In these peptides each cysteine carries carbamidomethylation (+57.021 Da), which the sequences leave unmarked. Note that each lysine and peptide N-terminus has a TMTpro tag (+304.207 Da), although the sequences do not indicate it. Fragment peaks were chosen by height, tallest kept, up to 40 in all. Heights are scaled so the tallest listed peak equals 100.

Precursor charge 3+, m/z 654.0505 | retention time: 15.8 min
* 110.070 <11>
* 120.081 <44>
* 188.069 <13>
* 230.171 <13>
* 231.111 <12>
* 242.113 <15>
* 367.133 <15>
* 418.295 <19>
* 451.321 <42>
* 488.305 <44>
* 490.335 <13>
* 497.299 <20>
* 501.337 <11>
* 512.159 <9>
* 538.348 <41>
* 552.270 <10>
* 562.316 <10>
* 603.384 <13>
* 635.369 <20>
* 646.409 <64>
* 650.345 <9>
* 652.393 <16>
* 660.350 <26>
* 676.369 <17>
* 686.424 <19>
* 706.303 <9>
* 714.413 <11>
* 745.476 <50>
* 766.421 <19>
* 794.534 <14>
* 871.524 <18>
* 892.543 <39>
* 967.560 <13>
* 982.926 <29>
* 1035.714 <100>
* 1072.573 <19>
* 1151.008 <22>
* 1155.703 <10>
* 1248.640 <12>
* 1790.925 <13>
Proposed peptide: LEVVFTALMNSK
Est. probability: 0.99
Next best: nothing close
Mods: only the fixed ones; Monoisotopic mass: 1959.1360 Da; Precursor error: -3.2 ppm; Share of listed intensity explained: 41%; Bonds covered: 8 of 11; From protein: Cholesteryl ester transfer protein (CETP, P11597); Residues: 442-453
Marked peaks: 120.081 is immonium F, 418.295 is b1, 451.321 is y1, 538.348 is y2, 635.369 is y3-17, 646.409 is b3, 652.393 is y3, 745.476 is b4, 766.421 is y4-17, 892.543 is b5, 967.560 is y6

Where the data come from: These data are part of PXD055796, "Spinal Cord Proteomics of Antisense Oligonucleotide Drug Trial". Sample from Homo sapiens. Experimental condition: run type: fraction series; material: spinal cord tissue; extract: high-pH reversed-phase peptide fraction; fraction: 60. The peptides result from digestion with trypsin. Acquired on Orbitrap Astral with HCD.